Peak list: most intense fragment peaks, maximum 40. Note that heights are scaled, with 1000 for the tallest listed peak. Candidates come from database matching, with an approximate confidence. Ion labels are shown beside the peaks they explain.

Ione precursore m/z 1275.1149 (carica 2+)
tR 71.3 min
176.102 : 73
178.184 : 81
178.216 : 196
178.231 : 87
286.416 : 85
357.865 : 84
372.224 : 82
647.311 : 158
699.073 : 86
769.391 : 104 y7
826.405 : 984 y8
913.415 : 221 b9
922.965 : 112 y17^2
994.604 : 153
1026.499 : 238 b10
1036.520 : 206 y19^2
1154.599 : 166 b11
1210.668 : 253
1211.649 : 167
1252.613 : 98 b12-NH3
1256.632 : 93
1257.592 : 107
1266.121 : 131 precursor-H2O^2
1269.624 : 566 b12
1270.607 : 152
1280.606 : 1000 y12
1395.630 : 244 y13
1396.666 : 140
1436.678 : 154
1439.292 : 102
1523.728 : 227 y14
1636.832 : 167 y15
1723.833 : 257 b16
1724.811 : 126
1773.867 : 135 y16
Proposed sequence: FGSADNIAHLKDPLEDGPPEEAAR
Reliability: 90%
Calculated mass: 2548.2194 Da
Precursor mass error: -1.6 ppm
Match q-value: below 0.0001
Protein's organism: Homo sapiens
Measured neutral mass: 2548.215 Da
Order not shown by the fragments: F1-D5, N6-I7, P13-D16, P18-R24

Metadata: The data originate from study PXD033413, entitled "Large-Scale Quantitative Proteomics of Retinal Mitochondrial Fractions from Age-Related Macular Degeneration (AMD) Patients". The sample comes from Homo sapiens. Sample conditions: material: retinal pigment epithelium, organelle-enriched fraction; clinical group: early AMD (Minnesota Grading System stage 2). Digestion protease: trypsin. The data come from Orbitrap Fusion Lumos.